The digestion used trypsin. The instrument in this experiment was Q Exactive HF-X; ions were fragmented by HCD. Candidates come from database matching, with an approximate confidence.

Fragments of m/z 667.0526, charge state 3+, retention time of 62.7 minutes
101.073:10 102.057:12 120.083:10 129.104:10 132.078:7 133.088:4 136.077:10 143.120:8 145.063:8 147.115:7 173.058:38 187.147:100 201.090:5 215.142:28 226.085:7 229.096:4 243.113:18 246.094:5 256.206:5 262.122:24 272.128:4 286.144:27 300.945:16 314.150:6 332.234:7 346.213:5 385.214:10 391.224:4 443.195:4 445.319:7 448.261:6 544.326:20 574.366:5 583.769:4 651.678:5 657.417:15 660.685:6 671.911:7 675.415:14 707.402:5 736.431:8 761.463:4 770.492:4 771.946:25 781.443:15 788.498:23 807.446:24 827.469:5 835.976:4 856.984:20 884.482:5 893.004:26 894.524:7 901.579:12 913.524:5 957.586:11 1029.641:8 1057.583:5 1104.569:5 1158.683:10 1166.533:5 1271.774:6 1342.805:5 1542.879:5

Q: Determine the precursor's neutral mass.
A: Result 1998.136 Da; calc: (m/z − 1.00728) × 3.

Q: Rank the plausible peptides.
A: TLNQAEALEQILTELGKK
Assignment confidence: 99%

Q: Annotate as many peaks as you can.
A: imm. Q (101.07) | imm. E (102.06) | y1-H2O (129.10) | y1 (147.12) | a2 (187.15) | int AE (201.09) | b2 (215.14) | int NQ (243.11) | int AEA (272.13) | int NQA (314.15) | y3 (332.23) | int AEAL (385.21) | int NQAE (443.20) | y4 (445.32) | y5 (574.37) | y12^2 (671.91) | y6 (675.42) | y13^2 (736.43) | y7-H2O (770.49) | y14^2 (771.95) | y7 (788.50) | y15-NH3^2 (827.47) | y15^2 (835.98) | y16-NH3^2 (884.48) | y16^2 (893.00) | y8 (901.58) | y9 (1029.64) | y10 (1158.68) | y11 (1271.77) | y12 (1342.81) | y14 (1542.88)

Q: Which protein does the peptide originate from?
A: Adenylate kinase (adk, A0AAW9JXV1, Carnobacterium maltaromaticum), residues 89 to 106.

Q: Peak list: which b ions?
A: b2.